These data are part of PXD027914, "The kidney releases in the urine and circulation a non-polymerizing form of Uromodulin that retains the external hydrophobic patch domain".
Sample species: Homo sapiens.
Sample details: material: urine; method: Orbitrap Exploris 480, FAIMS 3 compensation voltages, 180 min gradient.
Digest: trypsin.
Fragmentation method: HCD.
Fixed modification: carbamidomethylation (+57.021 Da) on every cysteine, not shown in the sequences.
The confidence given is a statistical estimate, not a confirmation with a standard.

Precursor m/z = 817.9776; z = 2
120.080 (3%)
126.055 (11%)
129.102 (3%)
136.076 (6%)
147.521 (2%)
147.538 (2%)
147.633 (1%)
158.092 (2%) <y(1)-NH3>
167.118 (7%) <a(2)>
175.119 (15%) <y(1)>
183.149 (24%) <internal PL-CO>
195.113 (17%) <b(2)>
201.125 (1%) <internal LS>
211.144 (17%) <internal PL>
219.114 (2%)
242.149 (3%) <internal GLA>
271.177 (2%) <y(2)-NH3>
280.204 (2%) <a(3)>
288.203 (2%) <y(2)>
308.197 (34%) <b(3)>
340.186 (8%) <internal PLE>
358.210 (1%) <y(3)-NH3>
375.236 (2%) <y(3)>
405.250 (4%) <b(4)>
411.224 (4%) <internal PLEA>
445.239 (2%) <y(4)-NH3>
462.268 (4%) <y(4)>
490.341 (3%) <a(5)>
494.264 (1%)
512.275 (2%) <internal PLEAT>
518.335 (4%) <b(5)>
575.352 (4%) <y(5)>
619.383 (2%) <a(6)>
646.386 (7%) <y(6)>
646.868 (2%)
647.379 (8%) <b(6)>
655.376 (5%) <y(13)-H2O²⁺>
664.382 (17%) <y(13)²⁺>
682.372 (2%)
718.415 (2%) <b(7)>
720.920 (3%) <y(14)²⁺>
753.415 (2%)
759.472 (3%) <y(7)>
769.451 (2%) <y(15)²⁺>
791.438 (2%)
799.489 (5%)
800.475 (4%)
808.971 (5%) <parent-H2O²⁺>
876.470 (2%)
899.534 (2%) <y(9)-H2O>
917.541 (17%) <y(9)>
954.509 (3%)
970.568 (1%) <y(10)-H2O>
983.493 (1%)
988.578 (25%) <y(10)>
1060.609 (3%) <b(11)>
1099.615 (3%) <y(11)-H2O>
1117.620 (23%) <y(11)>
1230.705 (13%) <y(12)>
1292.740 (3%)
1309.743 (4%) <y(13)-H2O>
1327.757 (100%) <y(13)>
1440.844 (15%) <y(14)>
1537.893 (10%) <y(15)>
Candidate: PPLPLEATGLALSSLR, 0.99
Modifications: none; Theoretical neutral mass: 1633.9403 Da; Explained intensity: 88%; Bonds covered: 14 of 15; Protein match: Monocyte differentiation antigen CD14 (CD14, P08571); Peptide ends: one end was not made by the enzyme; Stretches of unproven order: T8-G9